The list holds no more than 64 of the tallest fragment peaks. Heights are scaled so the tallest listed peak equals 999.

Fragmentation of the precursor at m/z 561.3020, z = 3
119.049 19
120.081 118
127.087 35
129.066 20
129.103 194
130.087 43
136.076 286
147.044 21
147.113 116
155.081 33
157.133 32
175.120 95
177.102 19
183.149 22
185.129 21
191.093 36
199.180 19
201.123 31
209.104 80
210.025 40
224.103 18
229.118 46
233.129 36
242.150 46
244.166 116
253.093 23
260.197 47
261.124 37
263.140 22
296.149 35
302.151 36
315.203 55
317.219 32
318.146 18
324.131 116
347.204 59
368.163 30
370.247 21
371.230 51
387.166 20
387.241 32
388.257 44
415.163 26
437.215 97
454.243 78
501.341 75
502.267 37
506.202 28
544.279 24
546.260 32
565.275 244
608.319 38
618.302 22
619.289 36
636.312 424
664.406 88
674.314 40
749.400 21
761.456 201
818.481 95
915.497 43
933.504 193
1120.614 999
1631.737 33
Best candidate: AHDLQAIDGPYLQIK
Probability correct: 99%
Theoretical neutral mass: 1680.8835 Da
Error: +0.4 ppm
Explained intensity: 59%
Bond coverage: 13 of 14
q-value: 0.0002
Species: Streptomyces rimosus
Measured neutral mass: 1680.884 Da
Fragment annotation:
- b6+, 636.31
- immonium Y, 136.08
- b5+, 565.28
- y6+, 761.46
- y1-H2O+, 129.10
- y8+, 933.50
- y1+, 147.11
- b3+, 324.13
- b4+, 437.22
- y7+, 818.48
- y5+, 664.41
- b2+, 209.10
- y4+, 501.34
- y3-NH3+, 371.23
- y2+, 260.20
- internal-LQ, 242.15
- internal-DL, 229.12
- y3+, 388.26
- y1-NH3+, 130.09
- y8-H2O+, 915.50
- a6+, 608.32
- internal-PYLQ, 502.27
- internal-PY, 261.12
- internal-PY-CO, 233.13
- b2-H2O+, 191.09
- b6-NH3+, 619.29
- internal-GP-CO, 127.09
- internal-GP, 155.08
- internal-AI-CO, 157.13
- internal-DL-CO, 201.12
- internal-HD, 253.09
- b6-H2O+, 618.30
- b7+, 749.40
- y3-H2O+, 370.25
- internal-AI, 185.13
- internal-GPY, 318.15

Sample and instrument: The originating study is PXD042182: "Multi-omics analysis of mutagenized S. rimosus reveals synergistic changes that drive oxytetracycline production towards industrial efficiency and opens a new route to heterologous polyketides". Sample: Streptomyces rimosus subsp. rimosus. Recorded for this sample: material: cells. Proteolytic enzyme: trypsin. Mass spectrometer used: Q Exactive HF. Fragments with a clear isotope pattern were recalculated as singly charged ions.